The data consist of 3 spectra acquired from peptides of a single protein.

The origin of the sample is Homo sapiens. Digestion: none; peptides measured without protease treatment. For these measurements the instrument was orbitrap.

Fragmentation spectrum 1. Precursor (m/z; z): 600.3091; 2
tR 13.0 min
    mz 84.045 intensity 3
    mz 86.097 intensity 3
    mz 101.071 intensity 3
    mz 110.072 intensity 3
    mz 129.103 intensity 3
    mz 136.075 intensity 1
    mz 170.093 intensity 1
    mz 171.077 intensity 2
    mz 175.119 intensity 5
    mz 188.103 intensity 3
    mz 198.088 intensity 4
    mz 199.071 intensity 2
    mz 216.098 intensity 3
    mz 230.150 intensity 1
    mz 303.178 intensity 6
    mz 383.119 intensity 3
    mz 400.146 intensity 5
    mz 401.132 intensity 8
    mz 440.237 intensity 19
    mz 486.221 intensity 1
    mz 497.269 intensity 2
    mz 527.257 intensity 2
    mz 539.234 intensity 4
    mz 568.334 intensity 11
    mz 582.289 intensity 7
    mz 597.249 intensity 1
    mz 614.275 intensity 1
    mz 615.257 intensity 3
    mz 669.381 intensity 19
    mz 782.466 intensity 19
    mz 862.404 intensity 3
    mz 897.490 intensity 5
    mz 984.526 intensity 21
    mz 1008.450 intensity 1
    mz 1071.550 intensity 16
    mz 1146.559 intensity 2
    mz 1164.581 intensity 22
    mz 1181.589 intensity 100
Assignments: 84.045 [Imm-Q-NH3] | 86.097 [Imm-L/I] | 101.071 [a1] | 110.072 [Imm-H] | 175.119 [y1] | 188.103 [a2] | 198.088 [b2-H2O] | 199.071 [b2-NH3] | 216.098 [b2] | 230.150 [TK internal] | 303.178 [y2] | 400.146 [b4-H2O] | 401.132 [b4-NH3] | 440.237 [y3] | 568.334 [y4] | 614.275 [b6-H2O] | 669.381 [y5] | 782.466 [y6] | 897.490 [y7] | 984.526 [y8] | 1071.550 [y9]
Leading candidate: QSSDLTKHQR (high)

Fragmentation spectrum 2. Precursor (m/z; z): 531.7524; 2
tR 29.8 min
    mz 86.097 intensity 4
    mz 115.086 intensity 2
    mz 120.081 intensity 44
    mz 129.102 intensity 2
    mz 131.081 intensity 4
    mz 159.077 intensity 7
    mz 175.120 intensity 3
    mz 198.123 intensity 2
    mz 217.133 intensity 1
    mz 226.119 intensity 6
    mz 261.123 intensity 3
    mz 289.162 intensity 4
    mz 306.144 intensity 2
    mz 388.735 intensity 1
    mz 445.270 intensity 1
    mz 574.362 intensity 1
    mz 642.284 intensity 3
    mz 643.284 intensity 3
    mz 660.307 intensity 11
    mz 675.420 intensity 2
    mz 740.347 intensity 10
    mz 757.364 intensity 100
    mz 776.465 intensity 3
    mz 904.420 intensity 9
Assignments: 120.081 [Imm-F] | 131.081 [a2] | 159.077 [b2] | 175.120 [y1] | 198.123 [PQ-CO internal] | 226.119 [PQ internal] | 289.162 [y2] | 306.144 [b3] | 643.284 [y6-NH3] | 660.307 [y6] | 757.364 [y7] | 904.420 [y8]
Leading candidate: SAFPQGGENR (high)

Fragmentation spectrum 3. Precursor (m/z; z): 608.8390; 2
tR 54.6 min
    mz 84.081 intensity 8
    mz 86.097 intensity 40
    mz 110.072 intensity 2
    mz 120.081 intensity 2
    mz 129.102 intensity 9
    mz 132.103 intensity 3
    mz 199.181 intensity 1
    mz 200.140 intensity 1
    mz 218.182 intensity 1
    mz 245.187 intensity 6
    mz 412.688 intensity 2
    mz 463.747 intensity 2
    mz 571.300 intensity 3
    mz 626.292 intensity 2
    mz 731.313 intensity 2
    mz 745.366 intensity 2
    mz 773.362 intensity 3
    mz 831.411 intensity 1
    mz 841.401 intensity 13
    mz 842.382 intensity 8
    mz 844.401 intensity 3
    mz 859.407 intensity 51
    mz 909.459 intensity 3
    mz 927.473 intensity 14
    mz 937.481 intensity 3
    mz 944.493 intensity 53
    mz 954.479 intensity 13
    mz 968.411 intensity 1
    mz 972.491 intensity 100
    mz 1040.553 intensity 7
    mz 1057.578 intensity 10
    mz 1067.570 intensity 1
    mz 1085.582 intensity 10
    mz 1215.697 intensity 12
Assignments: 84.081 [Imm-K-NH3] | 86.097 [Imm-L/I] | 110.072 [Imm-H] | 120.081 [Imm-F] | 132.103 [y1] | 200.140 [b2] | 245.187 [y2] | 571.300 [b5] | 745.366 [b7] | 831.411 [a8] | 841.401 [b8-H2O] | 842.382 [b8-NH3] | 859.407 [b8] | 944.493 [a9] | 954.479 [b9-H2O] | 972.491 [b9] | 1057.578 [a10] | 1067.570 [b10-H2O] | 1085.582 [b10]
Leading candidate: KAFSHSSNLIL (high)

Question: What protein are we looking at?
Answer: Zinc finger protein with KRAB and SCAN domains 1 (ZKSCAN1, P17029).

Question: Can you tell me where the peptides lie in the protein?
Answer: SAFPQGGENR (262-271), KAFSHSSNLIL (440-450), QSSDLTKHQR (472-481).

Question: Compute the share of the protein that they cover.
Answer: They cover 31 of 563 residues (6%).